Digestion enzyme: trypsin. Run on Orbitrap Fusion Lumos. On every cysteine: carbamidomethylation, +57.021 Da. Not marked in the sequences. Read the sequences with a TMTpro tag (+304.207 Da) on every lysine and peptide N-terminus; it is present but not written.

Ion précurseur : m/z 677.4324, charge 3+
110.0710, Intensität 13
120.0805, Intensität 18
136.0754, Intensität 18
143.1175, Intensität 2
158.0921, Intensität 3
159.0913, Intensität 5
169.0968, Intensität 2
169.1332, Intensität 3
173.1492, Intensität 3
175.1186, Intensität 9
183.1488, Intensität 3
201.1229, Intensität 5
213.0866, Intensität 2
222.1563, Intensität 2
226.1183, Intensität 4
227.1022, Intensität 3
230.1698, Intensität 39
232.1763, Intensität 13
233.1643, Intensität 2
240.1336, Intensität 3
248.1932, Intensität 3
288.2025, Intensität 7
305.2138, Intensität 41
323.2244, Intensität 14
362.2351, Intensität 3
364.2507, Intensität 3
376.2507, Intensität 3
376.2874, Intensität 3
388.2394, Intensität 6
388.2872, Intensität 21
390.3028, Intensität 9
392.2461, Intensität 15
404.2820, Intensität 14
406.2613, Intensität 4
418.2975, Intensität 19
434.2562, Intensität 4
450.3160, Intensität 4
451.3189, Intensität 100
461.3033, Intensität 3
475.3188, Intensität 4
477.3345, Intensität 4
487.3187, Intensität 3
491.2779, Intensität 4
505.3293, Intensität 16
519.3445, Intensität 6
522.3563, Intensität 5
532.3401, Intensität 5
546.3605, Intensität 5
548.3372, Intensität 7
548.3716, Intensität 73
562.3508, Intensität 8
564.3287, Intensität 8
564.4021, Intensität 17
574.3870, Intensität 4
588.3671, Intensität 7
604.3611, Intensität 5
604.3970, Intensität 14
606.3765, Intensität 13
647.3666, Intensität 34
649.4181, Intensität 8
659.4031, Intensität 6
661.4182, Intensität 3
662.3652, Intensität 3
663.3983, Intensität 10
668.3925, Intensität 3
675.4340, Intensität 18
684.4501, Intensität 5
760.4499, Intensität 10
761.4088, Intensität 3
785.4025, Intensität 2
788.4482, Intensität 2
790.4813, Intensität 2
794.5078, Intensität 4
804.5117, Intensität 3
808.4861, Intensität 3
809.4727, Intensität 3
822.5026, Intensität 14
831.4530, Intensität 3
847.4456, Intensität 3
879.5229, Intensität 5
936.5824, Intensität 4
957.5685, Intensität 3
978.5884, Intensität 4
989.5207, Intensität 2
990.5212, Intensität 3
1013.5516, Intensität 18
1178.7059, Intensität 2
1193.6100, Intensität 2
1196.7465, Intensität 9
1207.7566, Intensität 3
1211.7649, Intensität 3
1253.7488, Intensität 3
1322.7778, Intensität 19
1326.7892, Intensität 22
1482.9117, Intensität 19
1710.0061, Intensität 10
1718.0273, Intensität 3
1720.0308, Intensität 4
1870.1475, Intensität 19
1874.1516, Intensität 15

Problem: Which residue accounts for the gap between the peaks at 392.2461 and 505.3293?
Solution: Observed difference: 113.0832. Matching residue: leucine or isoleucine (L/I). Residue mass: 113.0841.

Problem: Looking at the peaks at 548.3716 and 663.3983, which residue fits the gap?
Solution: Taking the difference yields 115.0267, in agreement with aspartate (D), residue mass 115.0269.

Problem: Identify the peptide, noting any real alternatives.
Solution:
#1 SIVAFLKDPK: near certain

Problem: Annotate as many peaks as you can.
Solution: 451.3189 (y1) | 548.3716 (y2) | 305.2138 (intact tag) | 1482.9117 (b8) | 120.0805 (imm. F) | 675.4340 (b4) | 505.3293 (b2) | 392.2461 (b1) | 822.5026 (b5) | 604.3970 (b3) | 663.3983 (y3) | 684.4501 (b7++) | 794.5078 (a5) | 477.3345 (a2) | 808.4861 (int. FLKD) | 661.4182 (int. LKD) | 487.3187 (b2-H2O) | 364.2507 (a1) | 790.4813 (b9++)

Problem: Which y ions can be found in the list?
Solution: y1, y2 and y3.

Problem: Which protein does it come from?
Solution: Protein disulfide-isomerase A5 (Pdia5, Q921X9), residues 128 to 137.

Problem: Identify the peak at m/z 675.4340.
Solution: m/z 675.4340: b4, the first 4 residues (SIVA), charge 1+.